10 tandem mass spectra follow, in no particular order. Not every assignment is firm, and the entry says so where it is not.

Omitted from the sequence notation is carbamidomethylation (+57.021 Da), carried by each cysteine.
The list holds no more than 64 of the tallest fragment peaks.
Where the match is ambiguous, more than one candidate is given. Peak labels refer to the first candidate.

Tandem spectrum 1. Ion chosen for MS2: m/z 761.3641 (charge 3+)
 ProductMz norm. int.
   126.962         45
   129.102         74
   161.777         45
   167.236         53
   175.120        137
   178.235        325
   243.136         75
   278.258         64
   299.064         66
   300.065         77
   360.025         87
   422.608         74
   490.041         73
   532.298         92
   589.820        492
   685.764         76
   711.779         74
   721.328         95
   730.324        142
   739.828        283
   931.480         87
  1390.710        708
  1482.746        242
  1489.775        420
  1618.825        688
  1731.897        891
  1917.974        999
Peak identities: 175.120 -> y1, 243.136 -> int(EL), 589.820 -> y10++, 1390.710 -> y12, 1489.775 -> y13, 1618.825 -> y14, 1731.897 -> y15, 1917.974 -> y17
Proposed peptide: DTM[+15.9949]GELEVPDDRLYGAQTVR with an M+1 precursor
Confidence: 0.90
Mods: oxidation on M3; Bond coverage: 7 of 19; From protein: fumarate hydratase (LOC113495603, A0A7E5VPI4); Organism: Trichoplusia ni; Observed mass: 2281.070 Da (M+1 peak)

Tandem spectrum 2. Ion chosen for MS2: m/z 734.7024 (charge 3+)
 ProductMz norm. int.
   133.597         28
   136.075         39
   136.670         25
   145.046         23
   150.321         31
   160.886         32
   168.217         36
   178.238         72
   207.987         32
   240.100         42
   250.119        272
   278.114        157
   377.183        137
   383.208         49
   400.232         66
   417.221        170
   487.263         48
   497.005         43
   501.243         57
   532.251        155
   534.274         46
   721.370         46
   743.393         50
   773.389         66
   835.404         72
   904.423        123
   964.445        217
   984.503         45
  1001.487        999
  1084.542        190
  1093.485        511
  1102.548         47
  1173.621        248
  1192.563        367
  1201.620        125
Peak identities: 417.221 -> y3, 501.243 -> y8++, 532.251 -> y4, 773.389 -> y6, 904.423 -> y7, 1001.487 -> y8, 1084.542 -> b11-H2O, 1102.548 -> b11, 1173.621 -> a12, 1201.620 -> b12
Proposed peptide: IRPTSSGQSTSVPMQIN[+0.9840]NQR
Confidence: 0.90
Mods: deamidation on N17; Precursor error: -0.2 ppm; Bond coverage: 6 of 19; From protein: Protein DDI1 homolog 2 isoform X1 (LOC113495725, A0A7E5VQI8); Organism: Trichoplusia ni; Observed mass: 2201.085 Da

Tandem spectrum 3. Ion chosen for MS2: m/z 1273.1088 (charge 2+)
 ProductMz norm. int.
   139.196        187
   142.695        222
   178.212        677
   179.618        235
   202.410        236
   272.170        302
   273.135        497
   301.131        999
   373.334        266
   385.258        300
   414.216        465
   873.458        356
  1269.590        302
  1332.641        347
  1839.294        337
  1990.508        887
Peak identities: 272.170 -> y2, 273.135 -> a2, 301.131 -> b2, 385.258 -> y3, 414.216 -> b3, 873.458 -> y7, 1332.641 -> y11
Proposed peptide: NWISSPTPLDTPM[+15.9949]NTPEFDIPR with an M+1 precursor
Confidence: 0.85
Mods: oxidation on M13; Bond coverage: 6 of 21; From protein: FAM172 family protein homolog CG10038 (LOC113493804, A0A7E5VH27); Organism: Trichoplusia ni; Observed mass: 2544.203 Da (M+1 peak)

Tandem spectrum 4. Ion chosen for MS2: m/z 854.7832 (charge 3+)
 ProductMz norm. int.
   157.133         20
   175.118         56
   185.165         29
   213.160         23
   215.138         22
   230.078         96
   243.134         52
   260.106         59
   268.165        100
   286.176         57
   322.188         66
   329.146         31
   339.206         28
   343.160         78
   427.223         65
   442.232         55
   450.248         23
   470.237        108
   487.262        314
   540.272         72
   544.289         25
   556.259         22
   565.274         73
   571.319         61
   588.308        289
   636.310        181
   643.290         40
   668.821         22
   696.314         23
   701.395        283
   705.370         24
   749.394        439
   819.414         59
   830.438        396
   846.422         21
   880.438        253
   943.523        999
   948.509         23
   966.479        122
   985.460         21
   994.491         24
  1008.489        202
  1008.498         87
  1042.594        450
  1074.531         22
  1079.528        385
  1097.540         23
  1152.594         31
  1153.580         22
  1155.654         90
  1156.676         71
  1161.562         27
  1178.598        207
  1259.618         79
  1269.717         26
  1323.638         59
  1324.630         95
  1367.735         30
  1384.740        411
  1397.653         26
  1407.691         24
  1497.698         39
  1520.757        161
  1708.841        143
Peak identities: 157.133 -> a2, 175.118 -> y1, 185.165 -> int(LV-CO), 213.160 -> int(LV), 215.138 -> int(LT), 230.078 -> int(N[+0.9840]N), 243.134 -> int(LE), 260.106 -> int(MQ), 322.188 -> b3, 329.146 -> int(VN[+0.9840]N), 343.160 -> int(N[+0.9840]NL), 442.232 -> int(VN[+0.9840]NL), 450.248 -> b4, 470.237 -> y4-NH3, 487.262 -> y4, 540.272 -> b10++, 565.274 -> b5, 588.308 -> y5, 636.310 -> b6, 701.395 -> y6, 749.394 -> b7, 830.438 -> y7, 880.438 -> b8, 943.523 -> y8, 1008.489 -> b9, 1042.594 -> y9, 1079.528 -> b10, 1161.562 -> b11-NH3, 1178.598 -> b11, 1269.717 -> y11, 1367.735 -> y12-NH3, 1384.740 -> y12, 1407.691 -> b13, 1520.757 -> b14
Proposed peptide: AIHQDALMQAVN[+0.9840]NLVLELTPSQR
Confidence: 0.80
Could also be: AIHQDALMQAVNN[+0.9840]LVLELTPSQR (0.10)
From protein: Acetyl-CoA carboxylase isoform X1 (LOC113498903, A0A7E5W2N9); Organism: Trichoplusia ni; Observed mass: 2561.328 Da

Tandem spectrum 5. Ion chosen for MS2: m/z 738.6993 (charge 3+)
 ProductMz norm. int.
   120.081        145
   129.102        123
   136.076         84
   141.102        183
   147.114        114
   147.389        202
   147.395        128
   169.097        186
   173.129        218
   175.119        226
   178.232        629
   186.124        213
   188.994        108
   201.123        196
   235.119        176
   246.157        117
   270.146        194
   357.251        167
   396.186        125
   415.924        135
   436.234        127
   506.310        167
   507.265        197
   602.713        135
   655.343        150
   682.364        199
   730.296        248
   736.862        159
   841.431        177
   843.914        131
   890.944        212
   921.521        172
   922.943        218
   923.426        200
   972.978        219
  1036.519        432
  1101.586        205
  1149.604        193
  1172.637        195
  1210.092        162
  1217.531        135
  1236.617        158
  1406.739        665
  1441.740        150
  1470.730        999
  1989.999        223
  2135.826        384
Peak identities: 120.081 -> imm(F), 141.102 -> a2, 169.097 -> b2, 175.119 -> y1, 270.146 -> b3, 506.310 -> y4, 841.431 -> y7-CH4SO, 843.914 -> y14++, 890.944 -> y16-CH4SO++, 922.943 -> y16++, 1101.586 -> y9-CH4SO, 1236.617 -> y10, 1406.739 -> y12-CH4SO, 1470.730 -> y12
Proposed peptide: APTVGTTDPHALFHM[+15.9949]DAFLR with an M+1 precursor
Confidence: 0.70
Could also be: APTVGTTDP[+15.9949]HALFHMDAFLR with an M+1 precursor (0.15); APTVGTTDPH[+15.9949]ALFHMDAFLR with an M+1 precursor (0.05)
Positional isomers that this scan does not fully resolve.
Observed mass: 2213.076 Da (M+1 peak)

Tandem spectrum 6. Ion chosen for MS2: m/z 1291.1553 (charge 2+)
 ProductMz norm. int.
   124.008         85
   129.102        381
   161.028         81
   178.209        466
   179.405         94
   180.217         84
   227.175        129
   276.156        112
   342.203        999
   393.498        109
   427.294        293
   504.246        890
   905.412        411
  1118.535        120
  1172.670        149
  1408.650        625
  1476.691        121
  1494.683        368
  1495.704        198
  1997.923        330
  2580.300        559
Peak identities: 129.102 -> y1-H2O, 227.175 -> b2, 276.156 -> y2, 342.203 -> b3, 504.246 -> y4, 1172.670 -> b10, 1408.650 -> y13, 1997.923 -> y18, 2580.300 -> parent
Proposed peptide: ILDLKPDTIYPGHGNVVEDPMEK with an M+1 precursor
Confidence: 0.90
Mods: none; Bond coverage: 6 of 22; From protein: Beta-lactamase-like protein 2 homolog (LOC113501039, A0A7E5WBM1); Organism: Trichoplusia ni; Observed mass: 2580.296 Da (M+1 peak)

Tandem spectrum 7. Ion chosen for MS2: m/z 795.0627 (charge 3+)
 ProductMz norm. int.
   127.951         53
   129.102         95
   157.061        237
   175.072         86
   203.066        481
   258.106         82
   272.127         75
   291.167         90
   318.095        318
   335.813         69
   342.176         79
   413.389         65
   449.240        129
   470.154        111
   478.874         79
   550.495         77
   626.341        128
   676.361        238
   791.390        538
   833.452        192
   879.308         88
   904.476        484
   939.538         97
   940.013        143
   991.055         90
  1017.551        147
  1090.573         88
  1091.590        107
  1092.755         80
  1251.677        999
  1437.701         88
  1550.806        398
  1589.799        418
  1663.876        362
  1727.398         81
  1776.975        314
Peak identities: 129.102 -> y1-H2O, 175.072 -> a2, 203.066 -> b2, 291.167 -> y3, 318.095 -> b3, 342.176 -> int(LNN), 449.240 -> y5, 626.341 -> y12++, 676.361 -> y7, 791.390 -> y8, 904.476 -> y9, 1017.551 -> y10, 1251.677 -> y12, 1550.806 -> y15, 1663.876 -> y16, 1776.975 -> y17
Proposed peptide: SDDSTTLLNNAPHILN[+0.9840]NLGTGSK
Confidence: 0.95
Mods: deamidation on N16; Precursor error: -0.0 ppm; Bond coverage: 12 of 22; From protein: LOW QUALITY PROTEIN: protein draper-like (LOC113500799, A0A7E5WA27); Organism: Trichoplusia ni; Observed mass: 2382.166 Da

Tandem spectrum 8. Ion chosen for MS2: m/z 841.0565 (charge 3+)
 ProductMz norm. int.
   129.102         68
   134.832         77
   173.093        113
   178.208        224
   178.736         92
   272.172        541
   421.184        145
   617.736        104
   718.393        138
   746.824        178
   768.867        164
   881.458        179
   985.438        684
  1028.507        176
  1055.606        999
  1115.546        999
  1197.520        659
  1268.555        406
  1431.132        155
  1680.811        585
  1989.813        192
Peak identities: 173.093 -> a2, 272.172 -> y2, 421.184 -> int(PDAH), 718.393 -> y6, 746.824 -> b14++, 881.458 -> y7, 985.438 -> b9, 1028.507 -> y8, 1115.546 -> y9, 1197.520 -> b11, 1268.555 -> b12
Proposed peptide: EAVEGMRPDPDAHSFYFAVEPR with an M+1 precursor
Confidence: 0.90
Mods: none; Bond coverage: 8 of 21; From protein: Protein peste-like isoform X1 (LOC113497454, A0A7E5VWV3); Organism: Trichoplusia ni; Observed mass: 2520.148 Da (M+1 peak)

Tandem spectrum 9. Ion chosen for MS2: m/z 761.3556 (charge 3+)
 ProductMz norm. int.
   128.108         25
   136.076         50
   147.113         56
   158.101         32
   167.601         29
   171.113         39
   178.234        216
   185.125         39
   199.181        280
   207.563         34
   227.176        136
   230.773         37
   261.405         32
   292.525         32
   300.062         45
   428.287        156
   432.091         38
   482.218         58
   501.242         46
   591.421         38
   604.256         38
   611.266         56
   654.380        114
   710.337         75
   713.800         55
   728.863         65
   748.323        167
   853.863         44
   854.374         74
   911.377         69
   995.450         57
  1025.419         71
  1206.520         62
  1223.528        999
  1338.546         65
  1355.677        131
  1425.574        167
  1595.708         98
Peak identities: 136.076 -> imm(Y), 171.113 -> int(GL), 199.181 -> a2, 227.176 -> b2, 482.218 -> y3, 611.266 -> y4, 748.323 -> y5, 853.863 -> y14-NH3++, 911.377 -> y6, 1025.419 -> y7, 1206.520 -> y9-NH3, 1223.528 -> y9, 1338.546 -> y10, 1425.574 -> y11, 1595.708 -> y13
Proposed peptide: ILDNTQGLSDPTNYHEFCR with an M+2 precursor
Confidence: 0.98
Mods: only the fixed ones; Bond coverage: 10 of 18; From protein: Exportin-7-B isoform X1 (LOC113505558, A0A7E5WTJ2); Organism: Trichoplusia ni; Observed mass: 2281.045 Da (M+2 peak)

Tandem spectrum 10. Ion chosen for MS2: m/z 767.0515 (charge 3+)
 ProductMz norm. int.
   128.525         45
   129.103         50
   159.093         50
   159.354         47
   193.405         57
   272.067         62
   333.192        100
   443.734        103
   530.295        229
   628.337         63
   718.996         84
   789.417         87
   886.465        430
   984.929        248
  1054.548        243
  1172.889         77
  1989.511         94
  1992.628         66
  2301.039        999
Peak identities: 129.103 -> y1-H2O, 443.734 -> y9++, 530.295 -> y5, 789.417 -> y8, 886.465 -> y9, 1054.548 -> y11
Proposed peptide: ETIAKN[+0.9840]AQAESTPAPSTAPAQSK
Confidence: 0.45
Could also be: ETIAKNAQ[+0.9840]AESTPAPSTAPAQSK (0.10)
Observed mass: 2298.133 Da

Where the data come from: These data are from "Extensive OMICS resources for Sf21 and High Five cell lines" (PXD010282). Species listed for the study: Spodoptera frugiperda and Trichoplusia ni. The proteins were cleaved with trypsin. Note that fragments of known charge are reported as if singly charged.